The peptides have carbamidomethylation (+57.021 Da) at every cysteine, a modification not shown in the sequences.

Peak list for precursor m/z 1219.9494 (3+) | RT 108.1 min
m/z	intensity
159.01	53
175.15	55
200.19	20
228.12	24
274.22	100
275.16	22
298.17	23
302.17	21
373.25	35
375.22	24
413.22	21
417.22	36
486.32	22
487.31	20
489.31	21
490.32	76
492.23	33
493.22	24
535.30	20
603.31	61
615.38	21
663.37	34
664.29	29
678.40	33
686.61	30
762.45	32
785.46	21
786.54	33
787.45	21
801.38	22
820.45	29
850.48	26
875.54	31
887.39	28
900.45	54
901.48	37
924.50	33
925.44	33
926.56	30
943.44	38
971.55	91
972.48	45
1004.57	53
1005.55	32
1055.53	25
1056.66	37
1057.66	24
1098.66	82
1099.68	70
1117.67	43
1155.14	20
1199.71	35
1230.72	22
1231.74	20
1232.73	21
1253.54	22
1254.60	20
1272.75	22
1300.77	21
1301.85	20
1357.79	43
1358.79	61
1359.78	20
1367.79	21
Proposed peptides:
- RFADLPAEAPGFDWSGWVQGLGTTPDTVAELVVR: near certain
Modifications: none
Molecular formula: C167H249N43O50
Theoretical neutral mass: 3656.8263 Da
Precursor error: +0.0 ppm
Protein: PgPepO oligopeptidase Metallo peptidase MEROPS family M13 (MSMEI_0227, I7FCS2)
Location: 236-269
Species: Mycolicibacterium smegmatis
Neutral mass: 3656.826 Da
Order taken from the database: R1-A3, P6-E8, P10-F12, D13-L21, P25-T27, E30-L31
Peak labels:
Imm-W: 159.01
y1: 175.15
y2: 274.22
b5++: 302.17
y3: 373.25
b3: 375.22
y4 or b9++: 486.32
b4: 490.32
b5: 603.31
y5: 615.38
y6: 686.61
y7: 785.46
b8: 900.45
b8 M+1: 901.48
b9: 971.55
b9 M+1: 972.48
y10: 1098.66
y10 M+1: 1099.68
y11: 1199.71
b12: 1272.75
y12: 1300.77
y12 M+1: 1301.85
y13: 1357.79

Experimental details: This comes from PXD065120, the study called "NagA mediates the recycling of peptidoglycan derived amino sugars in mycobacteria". The sample comes from Mycolicibacterium smegmatis. Experimental condition: material: whole cells; medium: Middlebrook 7H9; time: mid-exponential phase (OD600 0.8); genotype: wild type. Protein cleavage by trypsin. Instrument for these spectra: Orbitrap Fusion. The fragment scans are low resolution (about ±0.5 m/z).